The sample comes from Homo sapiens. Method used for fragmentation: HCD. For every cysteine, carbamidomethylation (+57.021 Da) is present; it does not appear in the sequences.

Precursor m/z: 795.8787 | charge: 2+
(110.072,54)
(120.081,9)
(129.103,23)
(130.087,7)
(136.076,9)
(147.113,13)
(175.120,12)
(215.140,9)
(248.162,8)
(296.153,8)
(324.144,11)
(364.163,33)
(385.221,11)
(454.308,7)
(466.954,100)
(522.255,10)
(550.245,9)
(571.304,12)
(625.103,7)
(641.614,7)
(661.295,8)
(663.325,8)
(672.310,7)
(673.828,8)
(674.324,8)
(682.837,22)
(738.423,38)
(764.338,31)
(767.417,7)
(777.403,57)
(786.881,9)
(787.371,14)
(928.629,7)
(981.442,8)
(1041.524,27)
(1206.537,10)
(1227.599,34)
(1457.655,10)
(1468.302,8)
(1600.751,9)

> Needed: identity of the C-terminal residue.
Residue: lysine (K).

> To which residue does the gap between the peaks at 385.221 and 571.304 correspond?
Spacing 186.083 -> tryptophan (W), residue mass 186.079.

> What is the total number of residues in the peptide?
Its length is 12 residues.

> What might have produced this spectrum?
1. PEHWLQNDWHTK (confident)

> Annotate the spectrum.
imm(H): 110.07
y1-H2O: 129.10
y1-NH3: 130.09
y1: 147.11
y2: 248.16
b3: 364.16
y3: 385.22
b4: 550.25
y4: 571.30
b5: 663.33
b10++: 672.31
y10-H2O++: 673.83
y10-NH3++: 674.32
y10++: 682.84
precursor-H2O++: 786.88
precursor-NH3++: 787.37
y8: 1041.52
b9: 1206.54
y9: 1227.60

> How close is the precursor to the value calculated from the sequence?
Calculation gives m/z 795.8760, hence an error of +3.3 ppm.

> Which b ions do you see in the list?
b3, b4, b5, b9 and b10.

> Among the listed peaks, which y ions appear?
y1, y2, y3, y4, y8, y9 and y10.

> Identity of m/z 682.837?
m/z 682.837 represents y10++, namely the last 10 residues (HWLQNDWHTK), charge 2+.